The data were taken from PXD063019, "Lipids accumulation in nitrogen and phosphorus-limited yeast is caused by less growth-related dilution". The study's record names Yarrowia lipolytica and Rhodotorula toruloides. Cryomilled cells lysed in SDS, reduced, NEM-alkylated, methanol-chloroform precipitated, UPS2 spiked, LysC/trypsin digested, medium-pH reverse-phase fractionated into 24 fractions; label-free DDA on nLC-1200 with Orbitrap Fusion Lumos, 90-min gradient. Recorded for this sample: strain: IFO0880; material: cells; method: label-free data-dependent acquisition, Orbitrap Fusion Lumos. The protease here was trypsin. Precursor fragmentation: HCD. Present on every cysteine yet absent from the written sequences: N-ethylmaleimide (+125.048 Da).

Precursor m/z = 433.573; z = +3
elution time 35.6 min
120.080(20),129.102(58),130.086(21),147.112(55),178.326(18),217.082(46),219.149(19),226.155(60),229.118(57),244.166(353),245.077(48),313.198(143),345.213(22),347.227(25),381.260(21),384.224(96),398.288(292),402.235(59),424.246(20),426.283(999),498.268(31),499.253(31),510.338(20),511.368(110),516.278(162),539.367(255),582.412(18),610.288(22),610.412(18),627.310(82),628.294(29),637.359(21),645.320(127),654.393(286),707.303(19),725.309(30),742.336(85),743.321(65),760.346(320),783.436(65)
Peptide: RVGLLDENGTPK (99%)
Mods: none; Monoisotopic mass: 1297.6990 Da; Bonds covered: 9 of 11; Stretches of unproven order: R1-G3
Ion assignments: 426.283 b4+, 244.166 y2+, 760.346 y7+, 398.288 a4+, 654.393 b6+, 539.367 b5+, 516.278 y5+, 313.198 b3+, 645.320 y6+, 511.368 a5+, 384.224 y4-H2O+, 742.336 y7-H2O+, 627.310 y6-H2O+, 783.436 b7+, 743.321 y7-NH3+, 226.155 y2-H2O+, 402.235 y4+, 129.102 y1-H2O+, 229.118 int(LD), 147.112 y1+, 245.077 int(DE), 217.082 int(DE-CO), 498.268 y5-H2O+, 499.253 y5-NH3+, 628.294 y6-NH3+, 345.213 y3+, 130.086 y1-NH3+, 120.080 b2-NH3++